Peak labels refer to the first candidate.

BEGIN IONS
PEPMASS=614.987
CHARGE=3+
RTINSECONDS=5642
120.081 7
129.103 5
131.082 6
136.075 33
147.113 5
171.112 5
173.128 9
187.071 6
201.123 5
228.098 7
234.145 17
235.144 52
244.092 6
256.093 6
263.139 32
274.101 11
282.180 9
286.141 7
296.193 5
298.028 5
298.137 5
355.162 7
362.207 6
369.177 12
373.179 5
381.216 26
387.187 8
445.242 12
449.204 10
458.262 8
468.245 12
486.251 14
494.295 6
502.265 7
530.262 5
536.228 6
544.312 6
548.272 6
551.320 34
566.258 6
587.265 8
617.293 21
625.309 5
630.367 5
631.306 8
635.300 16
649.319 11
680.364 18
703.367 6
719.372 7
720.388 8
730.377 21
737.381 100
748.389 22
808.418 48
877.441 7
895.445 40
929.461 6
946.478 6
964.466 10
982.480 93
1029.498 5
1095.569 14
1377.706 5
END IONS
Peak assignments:
| m/z | ion |
|---|---|
| 147.11 | y1 +K |
| 234.15 | y2 +S |
| 381.22 | y3 +F |
| 494.30 | y4 +L |
| 551.32 | y5 +G |
| 680.36 | y6 +E |
| 737.38 | y7 +G |
| 808.42 | y8 +A |
| 895.45 | y9 +S |
| 982.48 | y10 +S |
| 1095.57 | y11 +I |
| 263.14 | b2 +VY |
| 362.21 | b3 +V |
| 548.27 | b5 +AD |
| 635.30 | b6 +S |
| 748.39 | b7 +L |
| 129.10 | y1-H2O |
| 719.37 | y7-H2O |
| 877.44 | y9-H2O |
| 964.47 | y10-H2O |
| 530.26 | b5-H2O |
| 617.29 | b6-H2O |
| 730.38 | b7-H2O |
| 235.14 | a2 |
| 720.39 | a7 |
| 171.11 | internal-VA |
| 173.13 | internal-SL-CO |
| 187.07 | internal-AD |
| 201.12 | internal-SL |
| 244.09 | internal-GEG |
| 256.09 | internal-ADS-H2O |
| 274.10 | internal-ADS |
| 286.14 | internal-VAD |
| 387.19 | internal-ADSL |
| 449.20 | internal-YVAD |
| 120.08 | imm F |
| 136.08 | imm Y |
Peptide matches:
* VYVADSLISSAGEGLFSK	confident
Elemental formula: C83H131N19O28 | Bonds covered: 15 of 17 | Species: Rattus norvegicus | Precursor neutral mass: 1841.939 Da | Residues the ladder does not order: V1-Y2, A4-D5

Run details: The sample was obtained from Rattus norvegicus. The study asks whether Arc/Arg3.1 forms oligomers in mammalian brain, using in situ crosslinking, Arc immunoprecipitation and SDS-PAGE. Gel bands matching Arc monomer, dimer or oligomer sizes were excised and analysed by LC-MS/MS to confirm Arc in them. Dentate gyrus tissue after LTP induction in rats was compared with contralateral control tissue by immunoblotting. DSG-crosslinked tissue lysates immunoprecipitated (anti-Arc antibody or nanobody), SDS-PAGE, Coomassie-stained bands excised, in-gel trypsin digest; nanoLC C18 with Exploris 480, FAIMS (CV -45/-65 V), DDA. Protein cleavage by trypsin. The fragmentation method was HCD, and the measurements were made on Orbitrap Exploris 480.